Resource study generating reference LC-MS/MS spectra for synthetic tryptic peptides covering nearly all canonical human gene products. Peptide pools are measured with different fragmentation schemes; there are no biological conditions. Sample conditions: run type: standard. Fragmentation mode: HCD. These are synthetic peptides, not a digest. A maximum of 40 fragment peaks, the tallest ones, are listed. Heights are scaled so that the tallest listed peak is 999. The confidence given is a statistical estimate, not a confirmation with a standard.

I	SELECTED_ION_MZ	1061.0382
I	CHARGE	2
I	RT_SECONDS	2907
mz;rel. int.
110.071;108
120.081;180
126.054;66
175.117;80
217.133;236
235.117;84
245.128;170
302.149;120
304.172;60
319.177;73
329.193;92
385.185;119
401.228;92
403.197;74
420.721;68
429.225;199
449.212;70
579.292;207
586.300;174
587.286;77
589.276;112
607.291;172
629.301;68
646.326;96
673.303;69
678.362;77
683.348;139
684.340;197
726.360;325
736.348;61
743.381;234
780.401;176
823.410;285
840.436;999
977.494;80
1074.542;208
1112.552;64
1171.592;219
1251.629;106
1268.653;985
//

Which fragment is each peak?
y1 +R at 175.117; y3 +PG at 329.193; y6 +PYG at 646.326; y7 +P at 743.381; y8 +P at 840.436; y9 +H at 977.494; y10 +P at 1074.542; y11 +P at 1171.592; y11++ at 586.300; y12 +P at 1268.653; b2 +FP at 245.128; b4 +FG at 449.212; b6 +TG at 607.291; y6-NH3 at 629.301; y7-NH3 at 726.360; y8-NH3 at 823.410; y12-NH3 at 1251.629; b6-H2O at 589.276; b7-H2O at 736.348; a2 at 217.133; a6 at 579.292; int PH at 235.117; int PFG at 302.149; int PFGT at 403.197; int PPPH at 429.225; H immonium at 110.071; F immonium at 120.081

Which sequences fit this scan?
  FPFGTGFVPPPHPPPYGPGR, probability 99%